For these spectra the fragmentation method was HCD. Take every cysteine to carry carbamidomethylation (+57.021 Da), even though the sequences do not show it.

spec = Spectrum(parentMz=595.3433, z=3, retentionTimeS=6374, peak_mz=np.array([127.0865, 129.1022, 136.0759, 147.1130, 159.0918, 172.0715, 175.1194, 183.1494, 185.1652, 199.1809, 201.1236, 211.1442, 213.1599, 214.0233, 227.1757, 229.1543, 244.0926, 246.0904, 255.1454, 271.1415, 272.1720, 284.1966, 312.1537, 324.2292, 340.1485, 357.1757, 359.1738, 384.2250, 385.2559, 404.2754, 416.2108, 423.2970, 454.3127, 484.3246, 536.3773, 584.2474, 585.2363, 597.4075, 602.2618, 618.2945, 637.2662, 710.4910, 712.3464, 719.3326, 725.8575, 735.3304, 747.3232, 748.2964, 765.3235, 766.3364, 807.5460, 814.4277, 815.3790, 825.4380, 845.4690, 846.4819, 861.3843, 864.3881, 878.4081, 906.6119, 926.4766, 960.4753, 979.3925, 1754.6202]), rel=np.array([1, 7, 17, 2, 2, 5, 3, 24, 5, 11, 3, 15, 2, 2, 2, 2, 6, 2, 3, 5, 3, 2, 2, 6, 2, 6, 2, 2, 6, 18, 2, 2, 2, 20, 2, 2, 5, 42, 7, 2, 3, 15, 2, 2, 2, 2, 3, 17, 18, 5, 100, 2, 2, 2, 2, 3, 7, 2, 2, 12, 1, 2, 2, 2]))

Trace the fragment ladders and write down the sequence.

Precursor m/z 595.3433 at 3+ works out to 1783.008 Da neutral mass.

In the y series, reading runs from the C-terminus and begins at water plus a proton (19.018):
y1 175.1194: +156.1016 = R
y2 272.1720: +97.0526 = P
y3 385.2559: +113.0839 = L/I
y4 484.3246: +99.0687 = V
y5 597.4075: +113.0829 = L/I
y6 710.4910: +113.0835 = L/I
y7 807.5460: +97.0550 = P
y8 906.6119: +99.0659 = V
Last y ion to MH+: 877.40 = residues not identified by this step

b-ion series, N-terminus onward, starting at 1.007 (a proton):
b2 244.0926: +243.0853 = a mass that would fit D + Q, or E + N, or G + W
b3 357.1757: +113.0831 = L/I
b5 602.2618: +245.0861 = a mass that would fit M + N
b6 765.3235: +163.0617 = Y
b7 878.4081: +113.0846 = L/I

That gives {243.0853}L{245.0861}YLVPLLVLPR; these steps do not settle the rest. Leu and Ile weigh the same, so both are written L.

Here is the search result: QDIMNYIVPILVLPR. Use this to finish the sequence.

243.0853 Da is QD, whose residues add up to 243.086.
245.0861 Da is MN, whose residues add up to 245.083.
Total: 1783.007 Da calculated, 1783.008 Da from the precursor.

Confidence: secure, 99%
Matched peaks: 136.0759 (imm(Y)); 175.1194 (y1); 183.1494 (int(PI-CO)); 185.1652 (int(IV-CO)); 199.1809 (int(IL-CO)); 211.1442 (int(PI)); 213.1599 (int(IV)); 227.1757 (int(IL)); 244.0926 (b2); 246.0904 (int(MN)); 255.1454 (y2-NH3); 272.1720 (y2); 324.2292 (int(PIL)); 340.1485 (b3-NH3); 357.1757 (b3); 359.1738 (int(IMN)); 385.2559 (y3); 404.2754 (y7++); 423.2970 (int(IVPI)); 484.3246 (y4); 536.3773 (int(PILVL)); 584.2474 (b5-H2O); 585.2363 (b5-NH3); 597.4075 (y5); 602.2618 (b5); 710.4910 (y6); 748.2964 (b6-NH3); 765.3235 (b6); 807.5460 (y7); 861.3843 (b7-NH3); 878.4081 (b7); 906.6119 (y8)